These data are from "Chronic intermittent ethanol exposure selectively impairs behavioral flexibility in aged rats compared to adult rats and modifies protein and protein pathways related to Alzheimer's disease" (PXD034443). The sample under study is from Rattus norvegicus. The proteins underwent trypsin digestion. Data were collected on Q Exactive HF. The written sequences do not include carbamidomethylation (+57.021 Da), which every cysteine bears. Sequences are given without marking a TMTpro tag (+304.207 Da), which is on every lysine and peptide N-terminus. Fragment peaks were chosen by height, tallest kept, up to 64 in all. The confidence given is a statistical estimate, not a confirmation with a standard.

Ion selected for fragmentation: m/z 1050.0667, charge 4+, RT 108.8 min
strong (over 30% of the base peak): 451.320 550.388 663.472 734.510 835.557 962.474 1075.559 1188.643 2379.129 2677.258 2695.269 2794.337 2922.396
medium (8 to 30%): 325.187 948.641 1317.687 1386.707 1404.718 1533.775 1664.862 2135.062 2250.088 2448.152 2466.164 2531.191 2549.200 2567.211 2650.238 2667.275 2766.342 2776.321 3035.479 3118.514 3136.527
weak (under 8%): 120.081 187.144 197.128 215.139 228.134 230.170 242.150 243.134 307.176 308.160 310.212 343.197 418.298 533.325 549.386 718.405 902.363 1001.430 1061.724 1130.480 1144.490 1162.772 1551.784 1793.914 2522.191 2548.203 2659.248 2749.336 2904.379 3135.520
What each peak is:
  451.32 y1
  550.39 y2
  663.47 y3
  734.51 y4
  835.56 y5
  948.64 y6
  1061.72 y7
  1162.77 y8
  418.30 b1
  533.33 b2
  718.41 b4
  962.47 b6
  1075.56 b7
  1188.64 b8
  1317.69 b9
  1404.72 b10
  1551.78 b11
  1664.86 b12
  1793.91 b13
  2135.06 b16
  2250.09 b17
  2379.13 b18
  2466.16 b19
  2567.21 b20
  2695.27 b21
  2794.34 b22
  2922.40 b23
  3035.48 b24
  3136.53 b25
  1386.71 b10-H2O
  1533.78 b11-H2O
  2448.15 b19-H2O
  2549.20 b20-H2O
  2677.26 b21-H2O
  2776.32 b22-H2O
  2904.38 b23-H2O
  3118.51 b25-H2O
  2667.28 a21
  2766.34 a22
  187.14 LT-CO internal
  197.13 LT-H2O internal
  215.14 LT internal
  228.13 QV internal
  242.15 QL internal
  243.13 EL internal
  325.19 QLT-H2O internal
  343.20 QLT internal
  120.08 immonium F
Likeliest peptide: IDNADELLESFLEGFHDESTQVQLTLLTAIVK [secure]
Monoisotopic mass: 4196.2390 Da
Matched intensity: 93%
Neutral mass: 4196.238 Da
Order not fixed by the main ion series: N3-A4, D5-E6, G14-H16